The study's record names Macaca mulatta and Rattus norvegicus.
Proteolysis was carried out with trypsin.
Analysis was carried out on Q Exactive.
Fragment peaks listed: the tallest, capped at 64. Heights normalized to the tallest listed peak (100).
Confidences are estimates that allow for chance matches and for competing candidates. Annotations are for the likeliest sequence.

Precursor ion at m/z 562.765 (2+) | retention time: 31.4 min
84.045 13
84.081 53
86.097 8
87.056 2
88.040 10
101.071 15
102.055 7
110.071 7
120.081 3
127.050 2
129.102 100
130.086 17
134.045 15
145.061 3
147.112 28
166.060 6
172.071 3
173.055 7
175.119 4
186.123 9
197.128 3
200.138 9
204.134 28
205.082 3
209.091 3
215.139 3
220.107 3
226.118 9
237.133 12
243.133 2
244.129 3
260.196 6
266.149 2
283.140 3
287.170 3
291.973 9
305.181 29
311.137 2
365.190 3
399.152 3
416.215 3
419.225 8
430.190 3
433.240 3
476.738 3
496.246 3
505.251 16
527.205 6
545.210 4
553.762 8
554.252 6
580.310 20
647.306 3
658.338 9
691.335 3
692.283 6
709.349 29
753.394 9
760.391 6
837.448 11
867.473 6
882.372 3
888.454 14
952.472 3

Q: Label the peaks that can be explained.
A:
y1-H2O: 129.102
imm(K-NH3): 84.081
y3: 305.181
y6: 709.349
y2: 204.134
y1: 147.112
y5: 580.310
y1-NH3: 130.086
y9(2+): 505.251
imm(Q): 101.071
imm(E-H2O): 84.045
y7: 837.448
a1: 88.040
y2-H2O: 186.123
p-H2O(2+): 553.762
y7(2+): 419.225
imm(E): 102.055
b2: 173.055
b5-H2O: 527.205
b6: 692.283
p-NH3(2+): 554.252
y4: 433.240
y4-NH3: 416.215
imm(F): 120.081
y8(2+): 476.738
y8: 952.472
int(GDKE): 430.190
y3-H2O: 287.170
y6-H2O: 691.335
a2: 145.061
int(DK): 244.129
b4-NH3: 399.152
y9-H2O(2+): 496.246

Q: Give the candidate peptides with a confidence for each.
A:
#1 N[+0.9840]GDKEFQTGK [99%]

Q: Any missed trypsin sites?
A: missed=1; after K4.

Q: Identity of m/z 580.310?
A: The peak at m/z 580.310 comes from y5, that is, the last 5 residues (FQTGK), charge 1+.

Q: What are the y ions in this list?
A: y1, y2, y3, y4, y5, y6, y7, y8 and y9.